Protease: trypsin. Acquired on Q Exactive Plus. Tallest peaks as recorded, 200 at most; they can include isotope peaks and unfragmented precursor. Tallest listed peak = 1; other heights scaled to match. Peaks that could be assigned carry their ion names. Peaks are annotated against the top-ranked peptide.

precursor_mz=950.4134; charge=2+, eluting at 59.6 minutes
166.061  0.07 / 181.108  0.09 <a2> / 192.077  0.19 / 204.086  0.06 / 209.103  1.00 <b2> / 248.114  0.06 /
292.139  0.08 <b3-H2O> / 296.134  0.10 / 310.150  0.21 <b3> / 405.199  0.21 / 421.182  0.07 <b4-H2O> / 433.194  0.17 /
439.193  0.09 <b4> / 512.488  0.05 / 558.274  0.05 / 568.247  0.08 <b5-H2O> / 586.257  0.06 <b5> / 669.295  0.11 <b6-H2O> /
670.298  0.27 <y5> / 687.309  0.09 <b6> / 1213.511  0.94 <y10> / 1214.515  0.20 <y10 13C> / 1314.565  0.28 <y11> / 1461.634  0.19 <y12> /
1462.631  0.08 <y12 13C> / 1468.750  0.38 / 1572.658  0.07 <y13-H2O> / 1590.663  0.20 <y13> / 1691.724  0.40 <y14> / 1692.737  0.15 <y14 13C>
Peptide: AHTEFTPTETDTYAC(+57.02)R
Confidence: 90%
Elemental formula: C80H118N22O30S | Calculated monoisotopic mass: 1898.8105 Da | Share of listed intensity explained: 78% | Bonds covered: 6 of 15 | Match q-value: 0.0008 | Observed mass: 1898.812 Da | Cleavage: one end was not made by the enzyme